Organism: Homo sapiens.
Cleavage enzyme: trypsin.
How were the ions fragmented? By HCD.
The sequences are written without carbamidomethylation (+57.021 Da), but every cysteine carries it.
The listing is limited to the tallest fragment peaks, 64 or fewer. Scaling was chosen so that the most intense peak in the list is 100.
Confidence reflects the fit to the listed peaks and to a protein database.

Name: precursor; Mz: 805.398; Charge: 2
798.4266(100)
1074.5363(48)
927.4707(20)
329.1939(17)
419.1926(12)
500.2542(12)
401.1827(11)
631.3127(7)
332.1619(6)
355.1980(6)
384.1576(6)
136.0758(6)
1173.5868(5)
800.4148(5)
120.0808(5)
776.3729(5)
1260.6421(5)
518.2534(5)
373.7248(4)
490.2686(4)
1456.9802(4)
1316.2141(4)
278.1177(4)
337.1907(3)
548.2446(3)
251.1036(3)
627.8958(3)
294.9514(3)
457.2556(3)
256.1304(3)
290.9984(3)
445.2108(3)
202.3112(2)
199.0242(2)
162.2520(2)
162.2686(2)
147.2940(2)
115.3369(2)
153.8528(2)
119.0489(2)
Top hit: YSVSVFQ[+0.9840]PPFQPGR
Probability: 90%
Elemental formula: C76H108N18O21
Share of listed intensity explained: 65%
Backbone bonds with an ion: 7 of 13
Protein's organism: Homo sapiens
Precursor neutral mass: 1608.781 Da
Order not shown by the fragments: Y1-S2, S4-V5, P8-F10, P12-R14
Peak annotations:
120.0808 → imm(F)
136.0758 → imm(Y)
251.1036 → b2
329.1939 → y3
332.1619 → b3-H2O
419.1926 → b4-H2O
457.2556 → y4
798.4266 → y7
927.4707 → y8
1074.5363 → y9
1260.6421 → y11